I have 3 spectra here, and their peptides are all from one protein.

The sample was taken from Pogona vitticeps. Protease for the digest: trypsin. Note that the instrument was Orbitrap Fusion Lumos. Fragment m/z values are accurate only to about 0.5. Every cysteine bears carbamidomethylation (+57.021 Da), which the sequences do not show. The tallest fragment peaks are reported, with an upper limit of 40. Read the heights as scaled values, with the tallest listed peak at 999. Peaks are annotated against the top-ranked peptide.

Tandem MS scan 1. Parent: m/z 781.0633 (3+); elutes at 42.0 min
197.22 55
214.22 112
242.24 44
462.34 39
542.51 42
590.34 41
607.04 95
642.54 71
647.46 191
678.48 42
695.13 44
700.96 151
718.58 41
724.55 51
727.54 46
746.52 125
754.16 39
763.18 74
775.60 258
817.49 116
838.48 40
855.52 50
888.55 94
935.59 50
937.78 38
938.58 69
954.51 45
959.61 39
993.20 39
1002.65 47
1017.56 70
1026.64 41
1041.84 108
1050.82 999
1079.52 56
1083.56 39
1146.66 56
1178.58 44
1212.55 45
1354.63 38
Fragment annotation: 590.34 y_5, 647.46 y_6 +G, 746.52 y_7 +V, 817.49 y_8 +A, 888.55 y_9 +A, 1017.56 y_10 +E, 1146.66 y_11 +E, 1050.82 y_19 2+, 700.96 y_19 3+, 242.24 b_2 +QL, 838.48 b_7, 727.54 b_12 2+, 763.18 b_13 2+ +A, 993.20 y_18-H2O 2+, 1041.84 y_19-H2O 2+, 1079.52 b_9-NH3, 718.58 b_12-H2O 2+, 214.22 a_2
Proposed peptide: QLPQSQREEVEEAAVGESAKR
Confidence: 0.99

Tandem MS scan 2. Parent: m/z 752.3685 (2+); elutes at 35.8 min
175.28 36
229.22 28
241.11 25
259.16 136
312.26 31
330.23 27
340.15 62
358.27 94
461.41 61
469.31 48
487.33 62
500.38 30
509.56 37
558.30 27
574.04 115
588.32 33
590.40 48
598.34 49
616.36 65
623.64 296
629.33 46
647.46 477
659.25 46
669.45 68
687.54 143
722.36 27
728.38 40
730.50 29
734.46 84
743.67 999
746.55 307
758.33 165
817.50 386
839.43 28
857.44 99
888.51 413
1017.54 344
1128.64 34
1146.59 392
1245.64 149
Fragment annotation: 175.28 y_1 +R, 461.41 y_4 +SAK, 590.40 y_5 +E, 647.46 y_6 +G, 746.55 y_7 +V, 817.50 y_8 +A, 888.51 y_9 +A, 1017.54 y_10 +E, 509.56 y_10 2+, 1146.59 y_11 +E, 574.04 y_11 2+, 1245.64 y_12 +V, 623.64 y_12 2+, 259.16 b_2 +EE, 358.27 b_3 +V, 487.33 b_4 +E, 616.36 b_5 +E, 687.54 b_6 +A, 758.33 b_7 +A, 857.44 b_8 +V, 629.33 y_6-H2O, 728.38 y_7-H2O, 500.38 y_10-H2O 2+, 1128.64 y_11-H2O, 241.11 b_2-H2O, 340.15 b_3-H2O, 469.31 b_4-H2O, 598.34 b_5-H2O, 669.45 b_6-H2O, 839.43 b_8-H2O, 330.23 a_3, 588.32 a_5, 659.25 a_6, 730.50 a_7, 743.67 precursor-H2O 2+
Proposed peptide: EEVEEAAVGESAKR
Confidence: 0.99

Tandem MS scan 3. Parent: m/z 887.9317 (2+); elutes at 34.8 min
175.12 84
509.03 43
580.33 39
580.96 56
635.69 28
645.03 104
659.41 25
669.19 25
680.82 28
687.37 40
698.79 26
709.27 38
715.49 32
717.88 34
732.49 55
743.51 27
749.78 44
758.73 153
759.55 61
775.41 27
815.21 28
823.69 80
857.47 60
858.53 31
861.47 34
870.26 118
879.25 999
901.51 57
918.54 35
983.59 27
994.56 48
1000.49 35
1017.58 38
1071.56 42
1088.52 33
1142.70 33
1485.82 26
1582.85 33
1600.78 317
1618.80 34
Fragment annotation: 175.12 y_1 +R, 732.49 y_6, 861.47 y_7 +E, 918.54 y_8 +G, 1017.58 y_9 +V, 1088.52 y_10 +A, 580.33 y_11 2+ +A, 645.03 y_12 2+ +E, 758.73 y_14 2+ +VE, 823.69 y_15 2+ +E, 687.37 b_6, 857.47 b_8 +AV, 1485.82 b_14, 743.51 b_14 2+, 1600.78 b_15 +D, 715.49 y_6-NH3, 901.51 y_8-NH3, 1000.49 y_9-NH3, 1071.56 y_10-NH3, 1142.70 y_11-NH3, 669.19 b_6-H2O, 1582.85 b_15-H2O, 659.41 a_6, 879.25 precursor-H2O 2+, 858.53 b_8 M+1
Proposed peptide: EEVEEAAVGESAKRDR
Confidence: 0.99

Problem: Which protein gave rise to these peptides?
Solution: Sarcalumenin isoform X1 (SRL, A0ABM5F115).

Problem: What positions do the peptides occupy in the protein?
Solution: QLPQSQREEVEEAAVGESAKR (508-528), EEVEEAAVGESAKR (515-528), EEVEEAAVGESAKRDR (515-530).

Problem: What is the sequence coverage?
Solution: Coverage 2% (23/981 residues).